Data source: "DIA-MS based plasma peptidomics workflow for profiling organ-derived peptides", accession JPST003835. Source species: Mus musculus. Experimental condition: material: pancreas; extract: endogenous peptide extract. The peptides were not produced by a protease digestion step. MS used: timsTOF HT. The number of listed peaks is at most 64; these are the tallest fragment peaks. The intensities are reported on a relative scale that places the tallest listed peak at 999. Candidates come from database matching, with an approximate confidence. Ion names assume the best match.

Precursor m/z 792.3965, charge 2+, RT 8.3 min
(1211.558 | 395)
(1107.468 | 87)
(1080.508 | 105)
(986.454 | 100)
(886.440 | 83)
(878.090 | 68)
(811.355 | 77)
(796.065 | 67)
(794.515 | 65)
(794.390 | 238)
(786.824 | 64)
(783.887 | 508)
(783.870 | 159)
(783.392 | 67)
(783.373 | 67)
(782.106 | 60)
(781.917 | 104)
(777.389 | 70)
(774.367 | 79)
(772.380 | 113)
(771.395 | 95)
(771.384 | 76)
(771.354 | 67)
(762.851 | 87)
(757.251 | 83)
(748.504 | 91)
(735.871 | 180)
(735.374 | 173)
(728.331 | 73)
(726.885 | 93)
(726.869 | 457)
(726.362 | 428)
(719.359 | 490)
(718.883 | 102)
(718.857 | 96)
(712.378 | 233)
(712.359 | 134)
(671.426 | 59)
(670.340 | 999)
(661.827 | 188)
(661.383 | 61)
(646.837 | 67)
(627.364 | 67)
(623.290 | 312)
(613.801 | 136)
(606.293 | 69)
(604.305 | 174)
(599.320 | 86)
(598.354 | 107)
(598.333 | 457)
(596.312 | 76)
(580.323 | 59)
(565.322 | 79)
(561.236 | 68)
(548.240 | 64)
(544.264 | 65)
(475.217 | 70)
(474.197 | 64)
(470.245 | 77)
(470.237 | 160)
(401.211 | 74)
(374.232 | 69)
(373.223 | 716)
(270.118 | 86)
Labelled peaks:
y(2)+ +HN	270.118
y(4)+ +SL	470.237
y(5)+ +K	598.333
y(11)+	1211.558
y(11)++	606.293
y(12)++ +K	670.340
y(13)++ +P	718.857
b(3)+ +FPK	373.223
b(5)+ +PE	599.320
b(9)+	986.454
b(13)++	726.362
y(5)-H2O+	580.323
y(12)-NH3++	661.827
p-H2O++	783.392
p-NH3++	783.887
b(13)++ 13C	726.869
Peptide candidates:
1. FPKPEGSQDKSLHN (confidence 99%)
Modifications: none; Monoisotopic mass: 1582.7740 Da; Bonds covered: 8 of 13; Protein's organism: Mus musculus; Stretches of unproven order: P4-E5, G6-D9, S11-L12